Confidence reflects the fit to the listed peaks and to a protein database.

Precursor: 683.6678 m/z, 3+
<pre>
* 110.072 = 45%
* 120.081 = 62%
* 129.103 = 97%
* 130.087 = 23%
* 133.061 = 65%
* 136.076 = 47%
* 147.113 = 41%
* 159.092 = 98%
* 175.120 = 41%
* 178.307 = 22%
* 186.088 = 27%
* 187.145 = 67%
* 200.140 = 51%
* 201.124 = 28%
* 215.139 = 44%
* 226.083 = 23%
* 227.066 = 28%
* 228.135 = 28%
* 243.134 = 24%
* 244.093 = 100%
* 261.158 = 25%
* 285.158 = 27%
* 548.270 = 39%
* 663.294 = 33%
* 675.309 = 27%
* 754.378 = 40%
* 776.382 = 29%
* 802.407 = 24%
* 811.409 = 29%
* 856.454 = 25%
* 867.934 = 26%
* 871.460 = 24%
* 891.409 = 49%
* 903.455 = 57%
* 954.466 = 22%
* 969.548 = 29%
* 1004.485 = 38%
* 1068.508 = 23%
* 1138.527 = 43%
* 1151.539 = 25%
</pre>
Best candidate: DQANIDKIM[+15.9949]IDLDGTENK (high)
Molecular formula: C84H141N23O34S; Theoretical neutral mass: 2047.9732 Da; Error: +4.1 ppm; Bonds covered: 11 of 17; Measured neutral mass: 2047.982 Da
Identified fragments:
<pre>
* 110.072 = 45% unknown
* 120.081 = 62% unknown
* 129.103 = 97% y1-H2O
* 130.087 = 23% y1-NH3
* 133.061 = 65% unknown
* 136.076 = 47% unknown
* 147.113 = 41% y1
* 159.092 = 98% unknown
* 175.120 = 41% unknown
* 178.307 = 22% unknown
* 186.088 = 27% unknown
* 187.145 = 67% unknown
* 200.140 = 51% unknown
* 201.124 = 28% unknown
* 215.139 = 44% unknown
* 226.083 = 23% b2-H2O
* 227.066 = 28% b2-NH3
* 228.135 = 28% unknown
* 243.134 = 24% unknown
* 244.093 = 100% b2
* 261.158 = 25% y2
* 285.158 = 27% unknown
* 548.270 = 39% y5
* 663.294 = 33% y6
* 675.309 = 27% unknown
* 754.378 = 40% y13++
* 776.382 = 29% y7
* 802.407 = 24% y14-NH3++
* 811.409 = 29% unknown
* 856.454 = 25% unknown
* 867.934 = 26% y15++
* 871.460 = 24% y16-CH4SO++
* 891.409 = 49% y8
* 903.455 = 57% y16++
* 954.466 = 22% unknown
* 969.548 = 29% unknown
* 1004.485 = 38% y9
* 1068.508 = 23% unknown
* 1138.527 = 43% unknown
* 1151.539 = 25% y10
</pre>

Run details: The digest was prepared with trypsin. The instrument was Orbitrap Fusion Lumos, and the fragmentation method was HCD.